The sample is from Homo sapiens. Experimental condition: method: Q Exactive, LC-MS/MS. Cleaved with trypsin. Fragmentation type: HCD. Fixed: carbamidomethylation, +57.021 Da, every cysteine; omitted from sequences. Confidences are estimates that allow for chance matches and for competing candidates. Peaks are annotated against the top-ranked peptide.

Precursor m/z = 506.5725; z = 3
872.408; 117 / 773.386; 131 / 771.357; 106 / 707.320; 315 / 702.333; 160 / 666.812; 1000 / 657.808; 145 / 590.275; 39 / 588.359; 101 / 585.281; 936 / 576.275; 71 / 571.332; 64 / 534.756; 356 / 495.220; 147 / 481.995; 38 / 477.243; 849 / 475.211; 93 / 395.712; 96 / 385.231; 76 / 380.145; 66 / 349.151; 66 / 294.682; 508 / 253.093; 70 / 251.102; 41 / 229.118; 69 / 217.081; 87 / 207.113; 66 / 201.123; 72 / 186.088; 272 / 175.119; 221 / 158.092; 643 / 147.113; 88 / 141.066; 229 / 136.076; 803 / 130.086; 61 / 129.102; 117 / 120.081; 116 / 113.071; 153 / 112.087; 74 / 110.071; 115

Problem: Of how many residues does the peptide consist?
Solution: Residue count: 13.

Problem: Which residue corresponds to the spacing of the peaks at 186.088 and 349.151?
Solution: The difference is 163.063, which corresponds to tyrosine (Y), residue mass 163.063.

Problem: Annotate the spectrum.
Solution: 175.119: y1 +R, 588.359: y5, 294.682: y5 2+, 395.712: y7 2+ +SD, 477.243: y8 2+ +Y, 534.756: y9 2+ +D, 585.281: y10 2+ +T, 666.812: y11 2+ +Y, 702.333: y12 2+ +A, 186.088: b2 +NA, 349.151: b3 +Y, 385.231: y3-NH3, 571.332: y5-NH3, 773.386: y7-NH3, 576.275: y10-H2O 2+, 657.808: y11-H2O 2+, 158.092: a2, 217.081: internal TD, 251.102: internal YS, 380.145: internal YTD, 112.087: immonium R-NH3, 136.076: immonium Y

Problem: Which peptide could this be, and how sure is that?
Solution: NAYTDYSDSVARR [almost certain, 99%]

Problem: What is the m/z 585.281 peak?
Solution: That peak, m/z 585.281, is y10 2+: the last 10 residues (TDYSDSVARR), charge 2+.

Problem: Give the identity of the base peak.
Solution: You are looking at y11 2+ at m/z 666.812, which corresponds to the last 11 residues (YTDYSDSVARR), charge 2+.